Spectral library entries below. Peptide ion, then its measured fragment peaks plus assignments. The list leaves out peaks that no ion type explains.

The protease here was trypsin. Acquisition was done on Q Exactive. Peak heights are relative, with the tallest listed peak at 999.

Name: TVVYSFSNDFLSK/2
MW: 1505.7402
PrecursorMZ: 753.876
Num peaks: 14
147.112 20 y1
173.127 809 a2
201.122 999 b2
234.143 70 y2
235.142 188 int. VY-CO
263.138 74 int. VY
300.190 333 b3
494.296 114 y4
723.364 39 y6
810.395 148 y7
957.464 198 y8
1044.495 525 y9
1207.557 529 y10
1306.621 242 y11
Confidence: 0.99

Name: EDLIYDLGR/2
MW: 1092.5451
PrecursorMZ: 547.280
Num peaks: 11
175.118 142 y1
227.066 105 b2-H2O
232.140 36 y2
245.076 305 b2
340.147 36 b3-H2O
345.223 503 y3
358.159 165 b3
460.249 268 y4
623.312 999 y5
736.395 341 y6
849.482 80 y7
Confidence: 0.99

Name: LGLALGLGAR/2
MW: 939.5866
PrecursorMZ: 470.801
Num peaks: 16
143.118 25 a2
157.133 82 int. LA-CO
171.112 169 b2
175.118 203 y1
185.127 61 int. LA
242.149 229 int. GLA
284.196 330 b3
303.176 118 y3
327.238 141 a4
355.232 165 b4
416.258 25 y4
473.281 999 y5
586.365 788 y6
657.402 840 y7
770.485 93 y8
827.506 394 y9
Confidence: 0.99

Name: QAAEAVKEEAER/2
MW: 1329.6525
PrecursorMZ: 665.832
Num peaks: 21
172.107 39 a2
175.118 108 y1
182.092 19 b2-H2O
200.102 72 b2
201.087 35 int. AE
254.112 17 b3-NH3
271.139 40 b3
272.122 37 int. AAE
375.198 18 y3
383.154 59 b4-NH3
454.191 65 b5-NH3
504.239 39 y4
566.282 73 y10++
633.282 151 y5
656.826 596 prec-H2O++
657.321 999 prec-NH3++
761.375 281 y6
860.446 128 y7
931.480 187 y8
1060.520 65 y9
1131.563 141 y10
Confidence: 0.99